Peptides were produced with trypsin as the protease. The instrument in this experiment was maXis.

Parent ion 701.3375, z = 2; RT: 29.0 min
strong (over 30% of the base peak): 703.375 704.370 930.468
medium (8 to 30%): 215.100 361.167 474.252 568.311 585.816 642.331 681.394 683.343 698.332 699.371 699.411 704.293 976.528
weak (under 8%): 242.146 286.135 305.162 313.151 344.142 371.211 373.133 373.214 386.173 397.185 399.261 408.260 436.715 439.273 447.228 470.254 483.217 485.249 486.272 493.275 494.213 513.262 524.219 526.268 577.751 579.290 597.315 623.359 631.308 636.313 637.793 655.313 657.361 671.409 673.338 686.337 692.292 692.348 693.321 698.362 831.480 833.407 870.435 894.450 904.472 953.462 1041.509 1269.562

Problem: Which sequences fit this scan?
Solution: VDEQPEPNAFGAK
Certainty: 99%

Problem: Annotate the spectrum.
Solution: b2 = 215.100 | b3 = 344.142 | int(DEQ) = 373.133 | y5 = 493.275 | y7 = 704.370 | y8 = 833.407 | y9 = 930.468 | y10-NH3 = 1041.509

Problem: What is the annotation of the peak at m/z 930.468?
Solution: m/z 930.468, ion y9, the last 9 residues (PEPNAFGAK), charge 1+.

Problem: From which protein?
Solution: Probable galacturonosyltransferase 4 (GAUT4, Q93ZX7), residues 137 to 149 (shared; other genes: 2).

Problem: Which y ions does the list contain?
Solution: y5, y7, y8 and y9.